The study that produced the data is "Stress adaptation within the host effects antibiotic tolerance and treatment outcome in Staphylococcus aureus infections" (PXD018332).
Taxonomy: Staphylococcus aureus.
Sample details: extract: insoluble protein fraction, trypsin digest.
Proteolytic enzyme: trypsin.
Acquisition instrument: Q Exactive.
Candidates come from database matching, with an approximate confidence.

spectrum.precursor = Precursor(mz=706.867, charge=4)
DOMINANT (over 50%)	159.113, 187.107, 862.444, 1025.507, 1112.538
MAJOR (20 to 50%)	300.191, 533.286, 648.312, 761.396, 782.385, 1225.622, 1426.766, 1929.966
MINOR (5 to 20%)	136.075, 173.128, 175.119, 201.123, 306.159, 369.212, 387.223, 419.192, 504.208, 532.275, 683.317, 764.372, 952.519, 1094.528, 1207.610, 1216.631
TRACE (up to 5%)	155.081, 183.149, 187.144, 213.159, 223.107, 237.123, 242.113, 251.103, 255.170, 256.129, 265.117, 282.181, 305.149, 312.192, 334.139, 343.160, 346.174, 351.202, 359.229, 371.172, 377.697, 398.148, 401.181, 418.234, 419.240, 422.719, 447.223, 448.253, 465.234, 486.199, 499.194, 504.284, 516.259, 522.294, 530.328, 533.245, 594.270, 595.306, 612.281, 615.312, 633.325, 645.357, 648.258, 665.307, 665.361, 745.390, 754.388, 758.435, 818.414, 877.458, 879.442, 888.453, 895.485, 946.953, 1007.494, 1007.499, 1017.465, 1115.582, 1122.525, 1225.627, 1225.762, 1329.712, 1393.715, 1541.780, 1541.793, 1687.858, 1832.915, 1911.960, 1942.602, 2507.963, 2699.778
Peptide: MEHTIAVIPGSFDPITYGHLDIIER (99%)
Modified residues: none | Chemical formula: C128H198N32O38S | Monoisotopic mass: 2823.4266 Da | Cleavages seen: 18 of 24 | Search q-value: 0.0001 | Protein match: Phosphopantetheine adenylyltransferase (coaD, P63818) | Position in protein: 1-25 | Neutral mass: 2823.439 Da | Residues whose order the peaks leave open: M1-H3, I8-P9, S11-F12, I22-E24
Labelled peaks: y12 1426.766, b7 782.385, int(PGSFD) 504.208, b6 683.317, y10 1216.631, imm Y 136.075, y8 952.519, y1 175.119, b7-H2O 764.372, int(PITYG) 532.275, y4 530.328, y6 758.435, y5 645.357, y16 1832.915, y9 1115.582, b5-H2O 594.270, b5 612.281, y13 1541.793, y15++ 888.453, y7++ 448.253, b12-H2O++ 633.325, y11 1329.712, b8-H2O 877.458, b4 499.194, int(PGS) 242.113, b3 398.148, y11++ 665.361, b6-H2O 665.307, y15-H2O++ 879.442, a7 754.388, int(PIT) 312.192
Likely interfering peptide: SVLSYTLDNIMR (2+, m/z 706.37): b2 187.107, b3 300.191, y2 306.159, b4 387.223, y3 419.240, y4 533.286, y5 648.312, y6 761.396, y7 862.444, y8 1025.507, y9 1112.538, y10 1225.622